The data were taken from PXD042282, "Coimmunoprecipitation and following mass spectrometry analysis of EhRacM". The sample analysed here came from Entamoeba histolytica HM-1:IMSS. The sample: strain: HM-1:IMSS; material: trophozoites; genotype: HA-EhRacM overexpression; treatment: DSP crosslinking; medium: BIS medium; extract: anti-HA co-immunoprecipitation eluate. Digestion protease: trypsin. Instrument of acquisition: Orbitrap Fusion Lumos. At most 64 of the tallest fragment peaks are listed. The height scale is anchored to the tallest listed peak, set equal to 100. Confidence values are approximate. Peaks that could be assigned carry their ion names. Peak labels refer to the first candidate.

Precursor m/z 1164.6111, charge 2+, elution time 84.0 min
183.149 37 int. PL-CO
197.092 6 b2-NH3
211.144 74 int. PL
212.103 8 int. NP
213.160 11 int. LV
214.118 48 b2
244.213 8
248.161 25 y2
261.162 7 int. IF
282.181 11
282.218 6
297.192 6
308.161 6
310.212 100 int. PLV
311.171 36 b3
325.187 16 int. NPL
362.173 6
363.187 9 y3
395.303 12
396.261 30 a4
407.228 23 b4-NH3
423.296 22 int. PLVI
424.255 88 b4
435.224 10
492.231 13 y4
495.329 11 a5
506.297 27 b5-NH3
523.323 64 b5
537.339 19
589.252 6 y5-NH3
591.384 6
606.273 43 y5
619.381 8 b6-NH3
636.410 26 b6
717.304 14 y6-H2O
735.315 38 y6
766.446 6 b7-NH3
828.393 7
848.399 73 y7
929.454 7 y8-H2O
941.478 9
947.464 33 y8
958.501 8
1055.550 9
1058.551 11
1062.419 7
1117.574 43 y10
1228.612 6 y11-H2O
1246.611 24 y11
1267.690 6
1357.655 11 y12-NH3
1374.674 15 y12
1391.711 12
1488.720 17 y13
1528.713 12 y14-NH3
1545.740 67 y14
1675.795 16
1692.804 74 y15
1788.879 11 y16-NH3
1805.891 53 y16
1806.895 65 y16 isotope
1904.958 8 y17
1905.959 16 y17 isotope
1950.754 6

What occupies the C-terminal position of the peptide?
Residue: lysine (K).

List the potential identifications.
VNPLVIFGNQEGLVLENEDTK
Confidence: 99%
Competing matches: -

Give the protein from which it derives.
Protein kinase domain containing protein (EHI_121880, C4M5D4), residues 12 to 32.

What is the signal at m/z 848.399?
m/z 848.399 represents y7, namely the last 7 residues (LENEDTK), charge 1+.

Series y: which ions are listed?
y2, y3, y4, y5, y6, y7, y8, y10, y11, y12, y13, y14, y15, y16 and y17.